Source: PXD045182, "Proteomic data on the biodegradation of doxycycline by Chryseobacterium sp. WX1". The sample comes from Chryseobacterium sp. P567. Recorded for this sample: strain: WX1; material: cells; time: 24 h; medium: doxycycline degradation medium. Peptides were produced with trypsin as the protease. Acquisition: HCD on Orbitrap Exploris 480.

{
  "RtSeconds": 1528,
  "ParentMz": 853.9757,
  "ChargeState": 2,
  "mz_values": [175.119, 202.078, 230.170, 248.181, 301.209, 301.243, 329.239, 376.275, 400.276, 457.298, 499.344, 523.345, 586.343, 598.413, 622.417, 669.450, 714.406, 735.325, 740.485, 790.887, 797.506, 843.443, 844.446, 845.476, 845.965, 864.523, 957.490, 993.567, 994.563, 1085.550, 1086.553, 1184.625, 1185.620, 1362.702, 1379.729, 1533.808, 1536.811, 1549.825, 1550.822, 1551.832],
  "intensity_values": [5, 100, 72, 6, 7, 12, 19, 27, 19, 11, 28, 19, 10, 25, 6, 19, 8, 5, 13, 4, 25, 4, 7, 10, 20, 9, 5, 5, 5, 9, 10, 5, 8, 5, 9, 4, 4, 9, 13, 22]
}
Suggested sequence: (+229.16)-VQEQENQVFK(+229.16)
Confidence: 99%
Elemental formula: C70[13C]8H125N17[15N]2O23 | Precursor error: -2.1 ppm | Matched intensity: 41% | Backbone bonds with an ion: 9 of 9 | Measured neutral mass: 1705.937 Da
Fragment ions: 230.170 (tag ion), 376.275 (y1), 329.239 (b1), 523.345 (y2), 301.243 (a1), 457.298 (b2), 845.476 (parent-NH3^2), 1086.553 (b7 13C), 586.343 (b3), 864.523 (y5), 1085.550 (b7), 714.406 (b4), 622.417 (y3), 994.563 (y6 13C), 993.567 (y6), 957.490 (b6), 1184.625 (b8), 843.443 (b5)